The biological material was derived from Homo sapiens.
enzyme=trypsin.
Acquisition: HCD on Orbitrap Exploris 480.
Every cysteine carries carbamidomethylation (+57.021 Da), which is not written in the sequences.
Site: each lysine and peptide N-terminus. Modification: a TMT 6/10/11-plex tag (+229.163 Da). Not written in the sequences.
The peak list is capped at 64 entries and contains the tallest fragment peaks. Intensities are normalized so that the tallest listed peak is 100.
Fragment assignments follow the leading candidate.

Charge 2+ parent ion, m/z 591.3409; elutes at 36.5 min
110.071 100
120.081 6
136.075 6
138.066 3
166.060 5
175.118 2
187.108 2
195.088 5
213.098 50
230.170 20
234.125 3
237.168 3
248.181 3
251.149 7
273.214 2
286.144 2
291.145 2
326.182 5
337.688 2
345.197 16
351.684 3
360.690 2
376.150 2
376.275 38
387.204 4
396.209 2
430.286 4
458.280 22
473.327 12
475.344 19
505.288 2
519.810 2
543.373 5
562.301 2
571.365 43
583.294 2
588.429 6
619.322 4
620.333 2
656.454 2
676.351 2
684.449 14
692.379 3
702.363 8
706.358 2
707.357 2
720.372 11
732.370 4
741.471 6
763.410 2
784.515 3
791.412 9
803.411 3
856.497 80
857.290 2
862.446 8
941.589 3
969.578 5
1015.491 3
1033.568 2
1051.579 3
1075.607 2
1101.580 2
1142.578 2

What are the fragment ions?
[(213.098, "y2 +HG"), (326.182, "y3 +I"), (345.197, "b1 +D"), (458.280, "b2 +L"), (571.365, "b3 +L"), (684.449, "b4 +I"), (741.471, "b5 +G"), (856.497, "b6 +D"), (969.578, "b7 +I"), (195.088, "y2-H2O"), (430.286, "a2"), (543.373, "a3"), (656.454, "a4"), (941.589, "a7"), (251.149, "internal-IH"), (110.071, "H immonium"), (230.170, "tag ion")]

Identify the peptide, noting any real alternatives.
DLLIGDIHG - 99%

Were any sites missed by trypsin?
The peptide contains none.

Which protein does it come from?
Low-density lipoprotein receptor-related protein 2 (LRP2, P98164), residues 403 to 411.

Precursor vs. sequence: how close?
The calculated m/z comes out at 591.3400, for an error of +1.5 ppm.

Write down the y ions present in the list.
y2 and y3.